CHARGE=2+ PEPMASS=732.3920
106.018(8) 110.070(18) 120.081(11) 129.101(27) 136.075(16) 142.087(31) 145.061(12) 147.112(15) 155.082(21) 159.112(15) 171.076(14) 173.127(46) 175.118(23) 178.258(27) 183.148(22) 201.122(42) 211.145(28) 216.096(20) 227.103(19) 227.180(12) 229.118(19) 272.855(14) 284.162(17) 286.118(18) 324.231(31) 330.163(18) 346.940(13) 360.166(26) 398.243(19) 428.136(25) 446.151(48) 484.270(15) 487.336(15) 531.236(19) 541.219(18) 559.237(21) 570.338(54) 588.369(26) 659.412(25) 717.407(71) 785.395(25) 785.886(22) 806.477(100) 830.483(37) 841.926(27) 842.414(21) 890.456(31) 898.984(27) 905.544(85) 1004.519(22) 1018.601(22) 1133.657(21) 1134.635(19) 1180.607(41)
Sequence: SGADDIVFATVQLK, 0.99
Modified residues: none
Chemical formula: C65H106N16O22
Backbone bonds with an ion: 9 of 13
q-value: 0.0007
Neutral mass: 1462.769 Da
Order not shown by the fragments: S1-G2, T10-L13
Fragment matches: 120.08 (F immonium); 129.10 (y1-H2O); 145.06 (b2); 147.11 (y1); 216.10 (b3); 428.14 (b5-H2O); 446.15 (b5); 531.24 (a6); 541.22 (b6-H2O); 559.24 (b6); 588.37 (y5); 659.41 (y6); 806.48 (y7); 905.54 (y8); 1133.66 (y10)

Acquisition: The digestion used trypsin. Fragment ions were generated by HCD.